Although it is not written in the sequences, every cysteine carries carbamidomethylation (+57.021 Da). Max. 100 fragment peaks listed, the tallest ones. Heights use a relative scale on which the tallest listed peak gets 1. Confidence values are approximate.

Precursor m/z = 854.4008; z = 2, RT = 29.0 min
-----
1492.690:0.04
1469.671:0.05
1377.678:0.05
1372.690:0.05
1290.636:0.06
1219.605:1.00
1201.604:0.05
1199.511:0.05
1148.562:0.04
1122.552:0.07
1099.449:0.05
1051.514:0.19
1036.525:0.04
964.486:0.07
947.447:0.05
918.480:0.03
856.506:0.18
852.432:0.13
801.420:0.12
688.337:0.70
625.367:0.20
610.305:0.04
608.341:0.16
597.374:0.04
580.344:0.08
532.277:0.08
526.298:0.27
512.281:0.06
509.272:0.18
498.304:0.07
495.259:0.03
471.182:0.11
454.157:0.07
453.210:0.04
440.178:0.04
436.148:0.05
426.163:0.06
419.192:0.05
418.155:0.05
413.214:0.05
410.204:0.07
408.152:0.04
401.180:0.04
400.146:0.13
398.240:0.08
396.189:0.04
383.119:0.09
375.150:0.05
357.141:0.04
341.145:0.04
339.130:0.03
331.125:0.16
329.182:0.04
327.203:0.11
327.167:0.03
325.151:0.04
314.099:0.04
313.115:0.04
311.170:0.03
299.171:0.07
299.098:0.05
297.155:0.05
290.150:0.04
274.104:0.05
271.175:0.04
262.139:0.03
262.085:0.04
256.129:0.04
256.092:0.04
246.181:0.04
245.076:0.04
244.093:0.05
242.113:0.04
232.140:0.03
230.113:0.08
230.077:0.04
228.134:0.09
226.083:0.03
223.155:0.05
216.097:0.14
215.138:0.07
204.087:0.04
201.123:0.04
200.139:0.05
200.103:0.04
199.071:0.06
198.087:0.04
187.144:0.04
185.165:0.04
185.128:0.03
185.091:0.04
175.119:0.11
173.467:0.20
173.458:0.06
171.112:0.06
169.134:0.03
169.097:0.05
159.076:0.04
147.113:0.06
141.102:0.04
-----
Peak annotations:
y1+ +R 175.119
y7+ 688.337
y8+ +L 801.420
y9+ +Y 964.486
y10+ +S 1051.514
y11+ +A 1122.552
y12+ +P 1219.605
y12++ 610.305
y13+ +A 1290.636
y14+ +S 1377.678
y15+ +D 1492.690
b2+ +TN 216.097
b3+ +D 331.125
b4+ +S 418.155
y12-H2O+ 1201.604
b2-H2O+ 198.087
b2-NH3+ 199.071
b3-H2O+ 313.115
b3-NH3+ 314.099
b4-H2O+ 400.146
b5-H2O+ 471.182
int(AP-CO) 141.102
int(SA) 159.076
int(AP) 169.097
int(ND) 230.077
int(DSA-H2O) 256.092
int(SAP) 256.129
int(DSA) 274.104
int(SAPA) 327.167
int(PASY) 419.192
int(PASYL) 532.277
ID: TNDSAPASYLPGGSTNR, 99%
PTMs: none | Precursor error: +0.6 ppm | Intensity explained: 46% | Backbone bonds with an ion: 10 of 16 | Order not shown by the fragments: T1-N2, P11-N16

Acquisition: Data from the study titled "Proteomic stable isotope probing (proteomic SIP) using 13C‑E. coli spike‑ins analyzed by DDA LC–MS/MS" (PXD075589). Recorded for this sample: organism: mouse gut microbiome with Escherichia coli spike-in; material: feces peptides spiked with E. coli peptides; treatment: 13C-labeled E. coli peptide spike-in; dose: 2 atom% 13C. Proteolytic enzyme: trypsin. How were the spectra acquired? On Orbitrap Fusion, using HCD.